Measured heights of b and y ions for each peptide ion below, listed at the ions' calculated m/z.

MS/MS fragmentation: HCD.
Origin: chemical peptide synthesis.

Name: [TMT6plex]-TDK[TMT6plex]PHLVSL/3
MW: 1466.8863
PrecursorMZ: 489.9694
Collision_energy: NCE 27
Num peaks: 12
110.071 2 imm H
132.102 4 y1+
219.134 20 y2+
318.202 4 y3+
402.255 12 b3++
431.286 1 y4+
450.781 9 b4++
511.832 2 y7++
519.311 100 b5++
575.853 52 b6++
625.387 23 b7++
668.903 4 b8++

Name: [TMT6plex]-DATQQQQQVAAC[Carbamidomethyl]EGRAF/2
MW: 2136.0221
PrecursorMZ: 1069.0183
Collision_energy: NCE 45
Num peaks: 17
166.086 4 y1+
237.123 5 y2+
345.197 100 b1+
416.234 41 b2+
450.246 27 y4+
517.282 38 b3+
645.341 33 b4+
739.319 7 y6+
773.399 23 b5+
810.356 6 y7+
881.393 12 y8+
901.458 14 b6+
980.462 6 y9+
1029.516 10 b7+
1108.520 4 y10+
1157.575 7 b8+
1364.638 5 y12+

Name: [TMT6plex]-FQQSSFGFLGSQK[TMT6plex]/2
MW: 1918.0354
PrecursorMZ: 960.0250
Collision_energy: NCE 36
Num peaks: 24
376.276 96 y1+
377.239 91 b1+
504.334 42 y2+
505.297 91 b2+
591.366 43 y3+
633.356 66 b3+
648.388 100 y4+
720.388 45 b4+
761.472 55 y5+
807.420 49 b5+
908.540 25 y6+
954.488 35 b6+
965.562 55 y7+
1011.510 51 b7+
1112.630 28 y8+
1158.578 49 b8+
1199.662 27 y9+
1271.662 24 b9+
1286.694 29 y10+
1328.684 15 b10+
1414.753 14 y11+
1415.716 15 b11+
1542.811 9 y12+
1543.774 11 b12+

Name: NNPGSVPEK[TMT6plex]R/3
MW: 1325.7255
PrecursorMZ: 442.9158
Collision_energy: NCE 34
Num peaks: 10
175.119 4 y1+
229.093 7 b2+
266.692 10 y2++
379.740 28 y4++
429.274 5 y5++
472.790 9 y6++
501.301 36 y7++
532.377 1 y2+
549.827 100 y8++
758.472 2 y4+

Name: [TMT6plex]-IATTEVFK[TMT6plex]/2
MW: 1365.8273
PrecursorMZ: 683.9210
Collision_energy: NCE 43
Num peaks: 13
343.254 100 b1+
376.276 50 y1+
414.291 63 b2+
515.339 38 b3+
523.344 42 y2+
616.387 24 b4+
622.413 17 y3+
745.429 48 b5+
751.455 7 y4+
844.498 12 b6+
852.503 6 y5+
953.551 5 y6+
1024.588 6 y7+

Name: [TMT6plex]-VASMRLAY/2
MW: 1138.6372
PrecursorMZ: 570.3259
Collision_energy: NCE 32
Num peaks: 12
182.081 31 y1+
253.118 24 y2+
329.239 48 b1+
387.728 73 b5++
400.276 18 b2+
444.270 13 b6++
479.789 49 b7++
487.308 33 b3+
618.348 19 b4+
653.344 7 y5+
740.376 21 y6+
811.413 100 y7+

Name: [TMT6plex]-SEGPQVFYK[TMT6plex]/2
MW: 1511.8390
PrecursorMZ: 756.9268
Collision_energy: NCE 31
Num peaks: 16
317.202 32 b1+
376.276 72 y1+
446.245 100 b2+
503.266 46 b3+
505.797 3 y6++
539.339 62 y2+
686.407 96 y3+
728.378 43 b5+
785.476 35 y4+
827.446 80 b6+
913.534 5 y5+
974.514 47 b7+
1010.587 44 y6+
1067.609 92 y7+
1137.578 36 b8+
1196.651 24 y8+

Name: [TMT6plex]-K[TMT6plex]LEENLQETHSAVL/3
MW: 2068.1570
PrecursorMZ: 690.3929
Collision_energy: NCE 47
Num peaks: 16
231.170 3 y2+
294.218 6 b1++
350.760 6 b2++
415.281 19 b3++
479.802 33 b4++
536.824 100 b5++
587.428 7 b1+
593.366 32 b6++
657.395 24 b7++
700.512 2 b2+
721.916 9 b8++
772.440 2 b9++
829.555 3 b3+
958.597 3 b4+
1072.640 8 b5+
1185.724 2 b6+

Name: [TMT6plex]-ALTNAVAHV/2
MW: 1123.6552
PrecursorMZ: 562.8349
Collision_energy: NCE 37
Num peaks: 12
255.145 88 y2+
301.207 12 b1+
326.182 22 y3+
414.291 15 b2+
425.251 2 y4+
496.288 1 y5+
504.295 5 b8++
515.339 11 b3+
629.382 49 b4+
700.419 100 b5+
799.488 59 b6+
870.525 58 b7+

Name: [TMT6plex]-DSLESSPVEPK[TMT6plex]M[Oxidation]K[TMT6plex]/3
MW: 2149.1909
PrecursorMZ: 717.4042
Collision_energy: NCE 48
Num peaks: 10
345.197 88 b1+
376.276 43 y1+
432.229 100 b2+
545.313 79 b3+
674.356 90 b4+
761.388 60 b5+
848.420 47 b6+
945.473 5 b7+
1044.541 9 b8+
1173.584 8 b9+

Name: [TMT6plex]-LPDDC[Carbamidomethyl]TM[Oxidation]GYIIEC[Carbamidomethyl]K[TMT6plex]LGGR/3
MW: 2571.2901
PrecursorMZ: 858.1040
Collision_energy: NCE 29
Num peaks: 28
175.119 14 y1+
232.140 3 y2+
289.162 8 y3+
343.254 100 b1+
402.246 6 y4+
460.271 17 y6++
524.792 5 y7++
555.334 24 b3+
581.334 7 y8++
637.876 7 y9++
670.361 38 b4+
719.408 6 y10++
747.919 11 y11++
821.436 7 y12++
830.392 8 b5+
919.534 13 y6+
931.439 8 b6+
951.976 14 y14++
1009.489 13 y15++
1048.577 21 y7+
1115.529 37 y17++
1135.496 9 b8+
1161.661 23 y8+
1199.596 10 b17++
1274.745 13 y9+
1298.559 5 b9+
1437.809 3 y10+
1494.830 11 y11+

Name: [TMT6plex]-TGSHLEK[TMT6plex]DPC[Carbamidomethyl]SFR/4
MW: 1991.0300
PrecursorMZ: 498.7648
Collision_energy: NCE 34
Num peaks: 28
175.119 9 y1+
306.669 52 b4++
322.187 2 y2+
331.218 1 b1+
333.655 11 y5++
363.211 11 b5++
388.239 6 b2+
404.576 10 b7+++
409.219 5 y3+
427.732 12 b6++
442.919 100 b8+++
460.910 2 y9+++
475.271 45 b3+
506.596 3 y10+++
528.613 1 b10+++
554.614 1 y12+++
557.624 2 b11+++
569.250 6 y4+
569.797 16 y7++
606.361 1 b7++
606.647 3 b12+++
612.330 30 b4+
634.319 38 y8++
663.875 11 b8++
666.303 83 y5+
690.861 35 y9++
725.414 1 b5+
781.330 3 y6+

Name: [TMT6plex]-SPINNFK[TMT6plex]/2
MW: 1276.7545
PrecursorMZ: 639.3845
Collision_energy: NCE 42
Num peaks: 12
317.202 100 b1+
376.276 51 y1+
414.255 4 b2+
523.344 25 y2+
527.339 13 b3+
637.387 17 y3+
641.382 11 b4+
751.430 24 y4+
755.425 10 b5+
864.514 4 y5+
902.493 3 b6+
961.567 20 y6+

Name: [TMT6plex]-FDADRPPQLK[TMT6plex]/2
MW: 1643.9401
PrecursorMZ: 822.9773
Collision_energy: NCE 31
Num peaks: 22
376.276 32 y1+
377.239 7 b1+
406.266 3 y5++
484.316 100 y6++
489.360 6 y2+
492.266 37 b2+
563.303 3 b3+
577.348 97 y8++
578.801 5 b8++
617.418 4 y3+
634.862 8 y9++
635.343 13 b9++
678.330 47 b4+
714.471 6 y4+
811.524 70 y5+
834.431 45 b5+
967.625 41 y6+
1082.652 5 y7+
1153.689 33 y8+
1156.595 4 b8+
1268.716 14 y9+
1269.679 19 b9+